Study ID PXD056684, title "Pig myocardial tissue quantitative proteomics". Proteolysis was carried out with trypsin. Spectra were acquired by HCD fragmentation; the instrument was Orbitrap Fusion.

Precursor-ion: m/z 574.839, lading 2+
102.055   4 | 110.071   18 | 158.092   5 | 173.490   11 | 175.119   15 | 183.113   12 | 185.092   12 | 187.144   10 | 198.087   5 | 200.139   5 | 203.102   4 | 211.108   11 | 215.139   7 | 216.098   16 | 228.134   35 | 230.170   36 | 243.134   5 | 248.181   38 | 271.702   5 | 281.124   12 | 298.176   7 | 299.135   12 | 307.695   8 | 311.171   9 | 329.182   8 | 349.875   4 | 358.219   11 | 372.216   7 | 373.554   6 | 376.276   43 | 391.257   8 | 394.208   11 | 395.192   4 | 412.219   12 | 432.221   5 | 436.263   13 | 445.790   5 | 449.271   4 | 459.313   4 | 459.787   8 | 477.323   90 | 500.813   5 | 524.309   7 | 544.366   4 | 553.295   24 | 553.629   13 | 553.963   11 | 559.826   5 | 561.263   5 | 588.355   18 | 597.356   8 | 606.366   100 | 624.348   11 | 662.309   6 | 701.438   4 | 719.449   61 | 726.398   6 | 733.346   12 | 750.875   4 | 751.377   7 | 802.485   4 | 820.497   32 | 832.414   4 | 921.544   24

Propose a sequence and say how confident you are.
INTTLETK[+229.1629]
Probability: 0.99
Next best: none found

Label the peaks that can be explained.
376.276 y(1); 477.323 y(2); 606.366 y(3); 719.449 y(4); 820.497 y(5); 921.544 y(6); 228.134 b(2); 329.182 b(3); 459.313 y(2)-H2O; 588.355 y(3)-H2O; 701.438 y(4)-H2O; 802.485 y(5)-H2O; 211.108 b(2)-NH3; 311.171 b(3)-H2O; 412.219 b(4)-H2O; 200.139 a(2); 185.092 int(TT-H2O); 187.144 int(TL-CO); 198.087 int(NT-H2O); 203.102 int(TT); 215.139 int(TL); 216.098 int(NT); 243.134 int(LE); 102.055 imm. E; 230.170 tag ion

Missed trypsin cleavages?
The peptide contains none.

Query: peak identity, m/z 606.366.
Ion y(3) is the peak at m/z 606.366: the last 3 residues (ETK), charge 1+.